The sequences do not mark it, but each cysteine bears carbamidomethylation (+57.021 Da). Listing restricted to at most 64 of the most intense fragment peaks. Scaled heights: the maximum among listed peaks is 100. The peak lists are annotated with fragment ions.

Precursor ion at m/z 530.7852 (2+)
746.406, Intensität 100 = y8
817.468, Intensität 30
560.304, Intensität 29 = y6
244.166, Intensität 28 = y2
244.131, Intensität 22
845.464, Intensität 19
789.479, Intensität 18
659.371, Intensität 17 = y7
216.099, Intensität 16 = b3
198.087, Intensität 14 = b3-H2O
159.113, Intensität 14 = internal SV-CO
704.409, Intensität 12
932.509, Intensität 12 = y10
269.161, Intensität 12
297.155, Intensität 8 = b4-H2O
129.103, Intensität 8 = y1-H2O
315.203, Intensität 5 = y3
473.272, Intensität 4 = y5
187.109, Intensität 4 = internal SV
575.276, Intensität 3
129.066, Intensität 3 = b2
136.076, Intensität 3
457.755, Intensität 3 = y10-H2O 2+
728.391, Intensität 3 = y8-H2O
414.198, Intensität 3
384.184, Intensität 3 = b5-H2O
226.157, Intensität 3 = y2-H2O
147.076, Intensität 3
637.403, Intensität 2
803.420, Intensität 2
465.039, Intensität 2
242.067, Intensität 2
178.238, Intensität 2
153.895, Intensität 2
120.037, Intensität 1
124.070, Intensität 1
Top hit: GASVSVSSAAPK
Probability: 0.99
Other possibilities: none
Mods: none | Chemical formula: C44H77N13O17 | Theoretical neutral mass: 1059.5560 Da | Mass error: -0.2 ppm | Explained intensity: 66% | Bond coverage: 8 of 11 | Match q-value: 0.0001

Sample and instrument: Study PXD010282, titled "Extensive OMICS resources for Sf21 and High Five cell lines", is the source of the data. The study covers Spodoptera frugiperda and Trichoplusia ni. Sample conditions: strain: High Five; material: cells; extract: tryptic peptides, high pH reversed-phase prefractionated; method: MaxQuant Andromeda peak list, HCD FTMS. The proteins were cleaved with trypsin. Peaks come from MaxQuant's processed lists, in which most multiply charged fragments are given as 1+.